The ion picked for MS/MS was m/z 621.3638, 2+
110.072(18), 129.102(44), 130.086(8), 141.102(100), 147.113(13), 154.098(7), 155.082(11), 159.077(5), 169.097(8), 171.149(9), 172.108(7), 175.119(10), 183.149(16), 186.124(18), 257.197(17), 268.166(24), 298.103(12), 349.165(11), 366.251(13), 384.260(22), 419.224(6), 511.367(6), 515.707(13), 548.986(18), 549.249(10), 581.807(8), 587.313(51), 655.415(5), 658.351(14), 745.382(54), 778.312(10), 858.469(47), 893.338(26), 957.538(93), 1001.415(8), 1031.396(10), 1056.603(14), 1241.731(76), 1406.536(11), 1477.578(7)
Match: K[Carbamidomethyl]VVISAPASGGAK
Match probability: 0.75
Could also be: [Carbamidomethyl]-KVVISAPASGGAK - 0.15
Too few site-determining ions to place the modification firmly.
Observed mass: 1240.713 Da
Assignments for the leading candidate:
* 141.10 = int(AP-CO)
* 957.54 = y11
* 745.38 = y9
* 587.31 = y7
* 858.47 = y10
* 129.10 = y1-H2O
* 268.17 = b2-NH3
* 384.26 = b3
* 257.20 = a2
* 1056.60 = y12
* 658.35 = y8
* 147.11 = y1
* 366.25 = b3-H2O
* 130.09 = y1-NH3
* 169.10 = int(AP)
* 419.22 = y5
* 159.08 = int(SA)
* 655.42 = b6

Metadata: The sample material stems from Trypanosoma brucei. Sample conditions: material: cells; time: bloodstream form. The digestion used trypsin. Instrument for these spectra: Q Exactive. Fragment m/z values are singly charged equivalents where a charge could be assigned, and as recorded otherwise.